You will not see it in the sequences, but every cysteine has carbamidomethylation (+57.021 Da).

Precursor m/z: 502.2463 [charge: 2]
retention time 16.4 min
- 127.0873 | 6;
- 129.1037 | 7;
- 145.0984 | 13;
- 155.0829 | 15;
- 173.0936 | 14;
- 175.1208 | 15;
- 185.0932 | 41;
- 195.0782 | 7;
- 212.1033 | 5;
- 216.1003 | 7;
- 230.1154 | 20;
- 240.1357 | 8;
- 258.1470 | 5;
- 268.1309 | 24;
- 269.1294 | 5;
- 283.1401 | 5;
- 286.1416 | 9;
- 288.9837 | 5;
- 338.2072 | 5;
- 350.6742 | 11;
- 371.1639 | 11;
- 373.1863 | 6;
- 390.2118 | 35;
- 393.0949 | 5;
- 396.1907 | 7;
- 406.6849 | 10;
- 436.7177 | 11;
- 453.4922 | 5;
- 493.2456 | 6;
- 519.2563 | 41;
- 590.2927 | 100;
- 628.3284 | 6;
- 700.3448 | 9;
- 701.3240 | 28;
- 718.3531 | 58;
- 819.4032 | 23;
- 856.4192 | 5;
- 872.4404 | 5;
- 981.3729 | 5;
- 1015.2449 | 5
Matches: {"[+42.0106]-AATQAESQR": "90%"}
Molecular formula: C39H66N14O17 | Precursor mass error: +5.0 ppm | Explained intensity: 78% | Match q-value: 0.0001 | Taxon: Trichoplusia ni | Observed mass: 1002.478 Da | Order not shown by the fragments: A1-A2, S7-Q8
Fragment annotation:
145.0984	int. AT-CO
155.0829	int. AT-H2O
173.0936	int. AT
175.1208	y1+
185.0932	b2+
212.1033	int. TQ-H2O
216.1003	int. SQ
230.1154	int. TQ
258.1470	a3+
268.1309	b3-H2O+
286.1416	b3+
350.6742	y6-H2O++
373.1863	y3-NH3+
390.2118	y3+
396.1907	b4-H2O+
436.7177	y8-H2O++
493.2456	precursor-H2O++
519.2563	y4+
590.2927	y5+
700.3448	y6-H2O+
718.3531	y6+
819.4032	y7+

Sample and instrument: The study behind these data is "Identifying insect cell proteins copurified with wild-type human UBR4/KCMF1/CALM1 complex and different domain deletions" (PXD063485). Species sampled: Trichoplusia ni. The sample: strain: High Five cells; material: purified recombinant human UBR4/KCMF1/CALM1 complex with copurified insect proteins; extract: HisTrap affinity and size-exclusion purification. The peptides result from digestion with trypsin. Instrument: Orbitrap Exploris 480 (fragmentation by HCD).